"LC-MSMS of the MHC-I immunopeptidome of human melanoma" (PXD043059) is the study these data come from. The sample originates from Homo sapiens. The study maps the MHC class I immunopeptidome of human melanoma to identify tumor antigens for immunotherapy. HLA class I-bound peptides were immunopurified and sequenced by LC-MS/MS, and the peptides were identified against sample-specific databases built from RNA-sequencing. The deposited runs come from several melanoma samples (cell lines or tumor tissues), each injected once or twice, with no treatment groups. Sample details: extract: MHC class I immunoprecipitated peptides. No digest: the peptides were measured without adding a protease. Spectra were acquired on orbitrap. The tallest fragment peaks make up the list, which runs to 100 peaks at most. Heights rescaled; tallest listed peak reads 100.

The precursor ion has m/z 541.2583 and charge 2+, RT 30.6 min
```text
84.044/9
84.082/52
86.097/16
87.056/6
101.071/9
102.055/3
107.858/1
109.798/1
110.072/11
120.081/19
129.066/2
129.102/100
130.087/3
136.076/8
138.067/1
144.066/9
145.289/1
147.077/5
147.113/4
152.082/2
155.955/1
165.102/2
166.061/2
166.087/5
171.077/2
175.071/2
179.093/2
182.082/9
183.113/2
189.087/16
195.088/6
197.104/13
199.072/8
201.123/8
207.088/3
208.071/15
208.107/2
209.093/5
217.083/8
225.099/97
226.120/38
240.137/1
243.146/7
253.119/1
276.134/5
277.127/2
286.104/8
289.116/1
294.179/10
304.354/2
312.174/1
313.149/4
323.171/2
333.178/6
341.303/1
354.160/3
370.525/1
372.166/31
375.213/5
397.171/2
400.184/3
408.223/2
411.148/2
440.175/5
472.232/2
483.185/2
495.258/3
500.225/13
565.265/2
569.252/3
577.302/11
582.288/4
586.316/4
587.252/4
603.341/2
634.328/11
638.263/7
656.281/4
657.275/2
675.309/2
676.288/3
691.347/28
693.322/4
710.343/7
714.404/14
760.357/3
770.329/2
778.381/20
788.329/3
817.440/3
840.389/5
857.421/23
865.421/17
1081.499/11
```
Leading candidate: SHFQSSNKF (secure)
Mods: none
Formula: C48H68N14O15
Monoisotopic mass: 1080.4989 Da
Precursor error: +2.9 ppm
Matched intensity: 44%
Cleavages seen: 7 of 8
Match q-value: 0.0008
Protein match: Protein FAM83D (FAM83D, Q9H4H8)
Taxon: Homo sapiens
Measured neutral mass: 1080.502 Da
Assigned peaks: {"y1": 166.087, "y2": 294.179, "y3": 408.223, "y4": 495.258, "y5": 582.288, "y6": 710.343, "y7": 857.421, "b2": 225.099, "b3": 372.166, "b4": 500.225, "b5": 587.252, "b7": 788.329, "y5-NH3": 565.265, "y6-NH3": 693.322, "y7-NH3": 840.389, "b2-H2O": 207.088, "b3-H2O": 354.160, "b5-H2O": 569.252, "b6-H2O": 656.281, "b6-NH3": 657.275, "b7-H2O": 770.329, "a2": 197.104, "a4": 472.232, "precursor": 1081.499, "int SSN": 289.116, "immonium Q-NH3": 84.044, "immonium K-NH3": 84.082, "immonium N": 87.056, "immonium Q": 101.071, "immonium H": 110.072, "immonium F": 120.081}